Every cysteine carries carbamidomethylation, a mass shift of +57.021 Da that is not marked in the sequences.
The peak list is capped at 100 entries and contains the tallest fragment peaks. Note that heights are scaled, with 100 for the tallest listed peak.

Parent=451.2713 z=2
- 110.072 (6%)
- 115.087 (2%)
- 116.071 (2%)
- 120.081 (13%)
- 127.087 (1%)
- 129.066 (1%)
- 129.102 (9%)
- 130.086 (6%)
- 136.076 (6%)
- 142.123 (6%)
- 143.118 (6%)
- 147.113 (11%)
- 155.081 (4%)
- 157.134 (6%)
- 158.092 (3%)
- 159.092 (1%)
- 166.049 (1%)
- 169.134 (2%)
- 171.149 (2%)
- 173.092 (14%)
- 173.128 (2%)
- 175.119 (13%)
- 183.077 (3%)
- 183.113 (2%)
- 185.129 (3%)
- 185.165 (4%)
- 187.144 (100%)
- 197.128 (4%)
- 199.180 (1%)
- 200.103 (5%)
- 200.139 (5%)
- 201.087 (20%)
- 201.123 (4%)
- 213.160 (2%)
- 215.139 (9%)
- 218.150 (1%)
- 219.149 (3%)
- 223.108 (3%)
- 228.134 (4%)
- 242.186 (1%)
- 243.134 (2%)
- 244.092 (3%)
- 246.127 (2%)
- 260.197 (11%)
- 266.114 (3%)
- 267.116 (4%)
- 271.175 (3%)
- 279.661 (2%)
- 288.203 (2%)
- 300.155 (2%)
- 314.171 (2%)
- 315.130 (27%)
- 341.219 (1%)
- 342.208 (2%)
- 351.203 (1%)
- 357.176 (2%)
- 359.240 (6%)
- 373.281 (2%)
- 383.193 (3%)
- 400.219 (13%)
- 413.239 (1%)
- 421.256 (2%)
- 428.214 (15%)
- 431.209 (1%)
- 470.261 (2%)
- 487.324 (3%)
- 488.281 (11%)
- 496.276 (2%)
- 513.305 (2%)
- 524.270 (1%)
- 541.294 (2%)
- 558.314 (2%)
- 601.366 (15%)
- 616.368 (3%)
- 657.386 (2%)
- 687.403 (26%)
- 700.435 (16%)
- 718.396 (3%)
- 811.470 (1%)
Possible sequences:
- TIAENIIK - 0.99
PTMs: none
Elemental formula: C40H72N10O13
Precursor error: +0.0 ppm
Explained intensity: 48%
Interpreted peaks: 147.113 = y1+; 260.197 = y2+; 373.281 = y3+; 487.324 = y4+; 616.368 = y5+; 687.403 = y6+; 215.139 = b2+; 129.102 = y1-H2O+; 130.086 = y1-NH3+; 242.186 = y2-H2O+; 197.128 = b2-H2O+; 187.144 = a2+; 314.171 = int(IAE); 315.130 = int(AEN); 341.219 = int(NII); 357.176 = int(ENI); 428.214 = int(IAEN); 470.261 = int(ENII)

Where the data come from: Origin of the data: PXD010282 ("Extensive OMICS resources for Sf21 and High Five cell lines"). Species listed for the study: Spodoptera frugiperda and Trichoplusia ni. The sample: strain: Sf21; material: cells; extract: tryptic peptides, high pH reversed-phase prefractionated; method: MaxQuant Andromeda peak list, HCD FTMS. Proteolysis was carried out with trypsin. Charge deconvolution was applied to those fragments whose charge was readable.